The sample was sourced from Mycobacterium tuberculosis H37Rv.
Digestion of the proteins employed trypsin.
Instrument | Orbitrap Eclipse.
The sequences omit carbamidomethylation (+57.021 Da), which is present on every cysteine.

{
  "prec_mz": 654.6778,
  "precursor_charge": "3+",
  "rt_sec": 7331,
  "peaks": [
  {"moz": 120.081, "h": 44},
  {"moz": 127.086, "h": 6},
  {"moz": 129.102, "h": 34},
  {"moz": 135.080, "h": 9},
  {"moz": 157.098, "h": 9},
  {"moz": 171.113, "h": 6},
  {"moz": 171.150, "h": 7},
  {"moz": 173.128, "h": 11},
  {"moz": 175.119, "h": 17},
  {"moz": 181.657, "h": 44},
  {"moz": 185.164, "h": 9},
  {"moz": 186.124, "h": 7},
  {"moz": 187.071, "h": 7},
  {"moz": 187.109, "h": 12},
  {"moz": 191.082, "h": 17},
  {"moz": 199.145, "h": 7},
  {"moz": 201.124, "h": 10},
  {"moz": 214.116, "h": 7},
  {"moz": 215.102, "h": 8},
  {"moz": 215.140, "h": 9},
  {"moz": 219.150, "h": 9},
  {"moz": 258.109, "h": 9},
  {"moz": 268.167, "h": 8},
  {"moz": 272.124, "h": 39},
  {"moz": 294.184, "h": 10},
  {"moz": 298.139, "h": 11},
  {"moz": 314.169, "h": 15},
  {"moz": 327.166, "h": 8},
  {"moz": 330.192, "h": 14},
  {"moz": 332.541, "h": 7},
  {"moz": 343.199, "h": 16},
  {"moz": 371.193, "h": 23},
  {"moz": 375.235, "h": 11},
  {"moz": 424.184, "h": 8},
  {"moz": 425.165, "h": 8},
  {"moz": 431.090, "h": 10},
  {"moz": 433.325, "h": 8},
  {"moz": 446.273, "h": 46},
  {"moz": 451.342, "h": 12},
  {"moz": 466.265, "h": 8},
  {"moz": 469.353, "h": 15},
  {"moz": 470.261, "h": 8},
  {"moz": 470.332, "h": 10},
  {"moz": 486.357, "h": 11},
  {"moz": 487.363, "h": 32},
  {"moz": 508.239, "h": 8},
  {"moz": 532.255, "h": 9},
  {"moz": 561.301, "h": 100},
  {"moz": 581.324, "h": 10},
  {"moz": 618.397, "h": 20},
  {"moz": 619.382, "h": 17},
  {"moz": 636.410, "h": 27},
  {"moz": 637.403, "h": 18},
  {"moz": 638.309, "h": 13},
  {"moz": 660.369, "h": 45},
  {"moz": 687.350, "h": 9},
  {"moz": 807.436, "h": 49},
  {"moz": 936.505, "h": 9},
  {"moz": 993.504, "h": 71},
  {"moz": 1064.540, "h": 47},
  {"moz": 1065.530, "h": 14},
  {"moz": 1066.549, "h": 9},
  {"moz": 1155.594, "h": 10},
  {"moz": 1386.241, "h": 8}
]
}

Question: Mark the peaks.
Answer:
y1	175.119
y3	375.235
y4	446.273
y5	561.301
y6	660.369
y7	807.436
y9	993.504
y10	1064.540
b2	157.098
b3	272.124
b4	371.193
b5	470.261
b12	1155.594
a2	129.102
a4	343.199
int(VV-28)	171.150
int(SL-28)	173.128
int(GE)	187.071
int(VD-28)	187.109
int(VV)	199.145
int(SL)	201.124
int(VD)	215.102
int(AGE)	258.109
int(VDV)	314.169
imm(F)	120.081

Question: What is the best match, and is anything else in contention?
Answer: GVDVVLDSLAGEFVDASLR
Posterior probability: 99%